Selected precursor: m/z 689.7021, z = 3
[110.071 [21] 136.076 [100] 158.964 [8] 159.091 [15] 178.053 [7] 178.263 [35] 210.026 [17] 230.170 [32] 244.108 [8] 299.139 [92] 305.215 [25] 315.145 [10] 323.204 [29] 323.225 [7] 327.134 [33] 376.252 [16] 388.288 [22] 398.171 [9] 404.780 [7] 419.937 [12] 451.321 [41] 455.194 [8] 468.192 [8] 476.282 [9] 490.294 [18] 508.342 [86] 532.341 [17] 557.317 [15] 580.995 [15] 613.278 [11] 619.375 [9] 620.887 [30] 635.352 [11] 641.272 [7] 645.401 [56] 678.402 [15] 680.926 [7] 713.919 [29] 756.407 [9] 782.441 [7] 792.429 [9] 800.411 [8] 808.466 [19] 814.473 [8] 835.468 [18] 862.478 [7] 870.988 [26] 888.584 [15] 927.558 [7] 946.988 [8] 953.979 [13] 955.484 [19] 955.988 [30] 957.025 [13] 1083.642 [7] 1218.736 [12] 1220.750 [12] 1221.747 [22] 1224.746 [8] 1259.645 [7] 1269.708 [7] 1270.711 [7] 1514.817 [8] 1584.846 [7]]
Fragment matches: 110.07 [H immonium], 136.08 [Y immonium], 159.09 [W immonium], 244.11 [internal-GW], 299.14 [a2], 305.22 [intact tag], 315.15 [internal-AGW], 323.20 [y3²⁺], 327.13 [b2], 398.17 [b3], 451.32 [y1], 455.19 [b4], 508.34 [y2], 557.32 [y9³⁺], 581.00 [y10³⁺], 613.28 [a5], 619.38 [internal-ADK[TMTpro]], 620.89 [y5²⁺], 635.35 [y11³⁺], 641.27 [b5], 645.40 [y3], 678.40 [y6²⁺], 713.92 [y7²⁺], 782.44 [internal-ADK[TMTpro]Y], 808.47 [y4], 835.47 [y9²⁺], 862.48 [y10-NH3²⁺], 870.99 [y10²⁺], 1259.65 [b8]
Candidate sequences:
1. YYAGWADK[TMTpro]YHGK[TMTpro], probability 99%
Modifications: a TMTpro tag on K8 and a TMTpro tag on K12; Monoisotopic mass: 2066.0871 Da; Share of listed intensity explained: 63%; Bond coverage: 11 of 11; Protein: Aldehyde dehydrogenase, mitochondrial (Aldh2, P47738); Protein positions: 150-161; Precursor neutral mass: 2066.084 Da; Order not shown by the fragments: none

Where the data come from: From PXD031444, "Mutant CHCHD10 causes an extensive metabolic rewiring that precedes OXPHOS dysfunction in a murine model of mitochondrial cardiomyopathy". The analysed material came from Mus musculus. Conditions of this sample: material: heart. Proteins were subjected to digestion with trypsin. Mass spectrometer: Orbitrap Fusion Lumos. Fragmentation method: HCD.